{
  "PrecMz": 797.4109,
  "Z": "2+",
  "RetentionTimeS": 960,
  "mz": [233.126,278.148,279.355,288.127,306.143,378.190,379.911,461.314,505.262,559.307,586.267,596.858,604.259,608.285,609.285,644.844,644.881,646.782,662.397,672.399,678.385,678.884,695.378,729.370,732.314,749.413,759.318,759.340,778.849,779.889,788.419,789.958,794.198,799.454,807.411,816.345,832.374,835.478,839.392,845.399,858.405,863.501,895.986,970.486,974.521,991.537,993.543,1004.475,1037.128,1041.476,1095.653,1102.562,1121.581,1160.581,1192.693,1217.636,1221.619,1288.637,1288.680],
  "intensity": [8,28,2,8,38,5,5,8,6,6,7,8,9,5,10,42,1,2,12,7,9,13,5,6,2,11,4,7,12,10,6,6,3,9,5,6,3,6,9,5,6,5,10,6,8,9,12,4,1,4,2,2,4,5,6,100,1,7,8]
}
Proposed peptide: [Carbamidomethyl]-TFAPEEISAMVLTK (35%); alternatively none of these (65%)
Explained peaks: 278.148 [a2], 306.143 [b2], 644.844 [y12^2+], 662.397 [y6], 732.314 [b6], 749.413 [y7], 788.419 [precursor-H2O^2+], 845.399 [b7], 974.521 [y9-NH3], 991.537 [y9], 1102.562 [y10-H2O], 1217.636 [y11], 1288.680 [y12]

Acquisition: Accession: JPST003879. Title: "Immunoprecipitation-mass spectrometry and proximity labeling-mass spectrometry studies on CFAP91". The sample originates from Mus musculus. Experimental condition: method: nanoLC-MS/MS, timsTOF Pro. Digest: trypsin.